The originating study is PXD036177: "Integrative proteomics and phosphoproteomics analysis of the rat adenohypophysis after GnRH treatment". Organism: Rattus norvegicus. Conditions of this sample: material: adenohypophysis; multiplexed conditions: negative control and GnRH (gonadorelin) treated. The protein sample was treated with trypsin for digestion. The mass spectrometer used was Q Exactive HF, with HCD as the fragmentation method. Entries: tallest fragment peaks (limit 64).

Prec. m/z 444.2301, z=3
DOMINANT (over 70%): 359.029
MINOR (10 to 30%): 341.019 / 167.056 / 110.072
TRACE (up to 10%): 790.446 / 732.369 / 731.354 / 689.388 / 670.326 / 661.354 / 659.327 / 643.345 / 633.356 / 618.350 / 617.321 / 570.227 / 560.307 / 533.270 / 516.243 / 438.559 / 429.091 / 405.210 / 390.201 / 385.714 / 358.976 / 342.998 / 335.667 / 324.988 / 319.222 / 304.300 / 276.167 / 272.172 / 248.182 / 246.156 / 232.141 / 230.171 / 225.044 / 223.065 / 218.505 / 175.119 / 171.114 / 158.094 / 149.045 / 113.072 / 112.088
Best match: (tmt)-C(cam)LGTHQETR
ID confidence: 99%
Calculated monoisotopic mass: 1329.6662 Da
Precursor error: +1.7 ppm
Explained intensity: 25%
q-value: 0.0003
Observed mass: 1329.668 Da
Order not shown by the fragments: L2-G3
Interpreted peaks:
110.072	immonium H
175.119	y1
533.270	y4
230.171	intact tag
276.167	y2
643.345	b4-H2O
661.354	b4
560.307	b3
390.201	b1
405.210	y3
158.094	y1-NH3
335.667	y5++
670.326	y5
633.356	a4
112.088	immonium R-NH3
516.243	y4-NH3
438.559	prec-NH3+++